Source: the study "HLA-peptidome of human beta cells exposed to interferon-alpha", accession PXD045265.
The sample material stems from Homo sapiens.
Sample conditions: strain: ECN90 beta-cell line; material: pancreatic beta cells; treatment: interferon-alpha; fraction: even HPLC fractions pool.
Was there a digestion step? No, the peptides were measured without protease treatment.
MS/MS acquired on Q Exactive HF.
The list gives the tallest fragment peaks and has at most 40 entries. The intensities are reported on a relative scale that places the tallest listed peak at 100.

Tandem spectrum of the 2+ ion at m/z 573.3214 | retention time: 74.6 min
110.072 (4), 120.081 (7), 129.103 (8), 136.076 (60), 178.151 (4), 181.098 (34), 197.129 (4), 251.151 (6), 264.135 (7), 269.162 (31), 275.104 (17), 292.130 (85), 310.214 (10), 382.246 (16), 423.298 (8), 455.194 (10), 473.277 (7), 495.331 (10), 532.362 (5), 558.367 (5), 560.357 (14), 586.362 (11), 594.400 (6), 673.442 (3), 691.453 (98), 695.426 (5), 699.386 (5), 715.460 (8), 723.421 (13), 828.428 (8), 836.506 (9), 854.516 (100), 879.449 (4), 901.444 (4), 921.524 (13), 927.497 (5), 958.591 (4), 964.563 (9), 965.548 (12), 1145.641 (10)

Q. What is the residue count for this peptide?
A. 9 amino acid residues.

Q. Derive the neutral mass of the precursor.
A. By the relation M = (m/z − 1.00728) × 2, M is 1144.628 Da.

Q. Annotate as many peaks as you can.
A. y2 = 269.162, y3 = 382.246, y4 = 495.331, y5 = 594.400, y6 = 691.453, y7 = 854.516, b2 = 292.130, b3 = 455.194, y2-H2O = 251.151, y8-NH3 = 965.548, b2-NH3 = 275.104, a2 = 264.135, precursor = 1145.641, int(PV) = 197.129, int(PVI) = 310.214, int(PVII) = 423.298, int(YPVI) = 473.277, int(PVIIH) = 560.357, imm H = 110.072, imm Y = 136.076

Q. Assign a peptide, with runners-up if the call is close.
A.
#1 YQYPVIIHL (99%)

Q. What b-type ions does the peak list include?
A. b2 and b3.